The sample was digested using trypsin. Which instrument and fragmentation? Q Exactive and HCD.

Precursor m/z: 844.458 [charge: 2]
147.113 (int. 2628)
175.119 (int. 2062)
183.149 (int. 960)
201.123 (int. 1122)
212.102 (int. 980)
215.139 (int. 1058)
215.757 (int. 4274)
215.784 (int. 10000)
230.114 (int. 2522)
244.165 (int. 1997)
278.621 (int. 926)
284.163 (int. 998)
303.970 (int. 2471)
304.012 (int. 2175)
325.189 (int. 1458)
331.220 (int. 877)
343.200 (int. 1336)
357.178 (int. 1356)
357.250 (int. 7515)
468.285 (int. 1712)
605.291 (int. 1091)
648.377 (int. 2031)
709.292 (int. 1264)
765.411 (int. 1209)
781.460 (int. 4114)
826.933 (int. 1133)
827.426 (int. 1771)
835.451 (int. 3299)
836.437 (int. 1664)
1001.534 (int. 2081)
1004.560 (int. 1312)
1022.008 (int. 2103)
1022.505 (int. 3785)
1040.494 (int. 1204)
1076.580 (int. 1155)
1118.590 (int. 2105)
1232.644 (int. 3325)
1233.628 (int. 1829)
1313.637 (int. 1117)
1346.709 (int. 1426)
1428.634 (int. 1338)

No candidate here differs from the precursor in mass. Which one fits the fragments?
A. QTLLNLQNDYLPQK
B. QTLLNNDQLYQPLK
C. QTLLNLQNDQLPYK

Answer: B
Totals of matched b and y ions: 6 for A, 8 for B and 6 for C.

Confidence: 99%
Peak identities: 357.250 -> y3+; 1232.644 -> y10+; 835.451 -> precursor-H2O++; 147.113 -> y1+; 230.114 -> b2+; 1118.590 -> y9+; 648.377 -> y5+; 468.285 -> y4-NH3+; 325.189 -> b3-H2O+; 357.178 -> int. DQL; 343.200 -> b3+; 1004.560 -> y8+; 1313.637 -> b11-H2O+; 212.102 -> b2-H2O+